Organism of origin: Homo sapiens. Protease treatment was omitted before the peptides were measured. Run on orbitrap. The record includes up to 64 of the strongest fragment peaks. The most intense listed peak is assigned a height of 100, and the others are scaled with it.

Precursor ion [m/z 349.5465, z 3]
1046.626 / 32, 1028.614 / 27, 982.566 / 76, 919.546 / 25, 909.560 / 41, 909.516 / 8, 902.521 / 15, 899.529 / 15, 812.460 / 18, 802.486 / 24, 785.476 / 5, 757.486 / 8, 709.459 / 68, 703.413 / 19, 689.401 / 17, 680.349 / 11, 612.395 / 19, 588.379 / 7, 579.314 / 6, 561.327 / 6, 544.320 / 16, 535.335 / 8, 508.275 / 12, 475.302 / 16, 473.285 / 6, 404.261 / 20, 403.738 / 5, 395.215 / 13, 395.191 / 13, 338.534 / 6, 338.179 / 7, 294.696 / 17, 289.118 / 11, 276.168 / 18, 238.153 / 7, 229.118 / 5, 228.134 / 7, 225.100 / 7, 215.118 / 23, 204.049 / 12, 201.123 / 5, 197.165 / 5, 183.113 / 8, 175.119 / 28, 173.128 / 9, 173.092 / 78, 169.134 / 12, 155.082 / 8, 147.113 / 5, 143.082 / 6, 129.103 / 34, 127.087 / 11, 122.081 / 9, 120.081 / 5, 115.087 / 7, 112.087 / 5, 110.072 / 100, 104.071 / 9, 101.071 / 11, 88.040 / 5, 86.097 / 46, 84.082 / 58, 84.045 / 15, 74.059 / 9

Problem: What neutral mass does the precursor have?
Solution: 1045.618 Da, obtained as 3 × (m/z − 1.00728).

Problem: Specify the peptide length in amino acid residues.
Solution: A total of 9 residues.

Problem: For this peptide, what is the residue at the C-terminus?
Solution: Arginine, symbol R.

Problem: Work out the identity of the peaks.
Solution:
175.119: y(1) +R
612.395: y(5)
709.459: y(6) +P
909.560: y(8) +SL
225.100: b(2) +HS
338.179: b(3) +L
1046.626: parent
535.335: internal PPIAR
86.097: immonium L/I
110.072: immonium H
112.087: immonium R-NH3

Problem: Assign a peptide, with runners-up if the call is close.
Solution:
- HSLPPIARR (probable)
Likely also present: M[Oxidation]PVDIAKTR, 3+, precursor 349.53. Ions: y(2) 276.168, y(3) 404.261, y(4) 475.302, y(6) 703.413, y(8) 899.529